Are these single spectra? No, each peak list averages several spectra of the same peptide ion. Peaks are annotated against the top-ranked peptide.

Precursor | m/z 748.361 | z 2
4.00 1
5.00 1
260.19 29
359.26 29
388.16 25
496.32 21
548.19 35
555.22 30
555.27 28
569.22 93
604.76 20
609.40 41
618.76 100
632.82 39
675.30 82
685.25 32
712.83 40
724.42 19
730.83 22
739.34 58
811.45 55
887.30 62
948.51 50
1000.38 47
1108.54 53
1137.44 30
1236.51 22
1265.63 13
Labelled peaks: y2 at 260.19, y3 at 359.26, b4 at 388.16, y4 at 496.32, b5 at 548.19, b10++ at 569.22, y5 at 609.40, b11++ at 618.76, y11++ at 632.82, b12++ at 675.30, b6 at 685.25, y12++ at 712.83, y6 at 724.42, parent-H2O++ at 739.34, y7 at 811.45, b8 at 887.30, y8 at 948.51, b9 at 1000.38, y9 at 1108.54, b10 at 1137.44, b11 at 1236.51
Candidate: AC[Carbamidomethyl]GVC[Carbamidomethyl]HSDLHVLK - 99%
Mods: carbamidomethylation on C2 and carbamidomethylation on C5 | Formula: C62H102N20O19S2 | Calculated monoisotopic mass: 1494.7072 Da | Explained intensity: 89% | Cleavages seen: 11 of 12

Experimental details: The sample was prepared from Zea mays. Fragmentation by CID.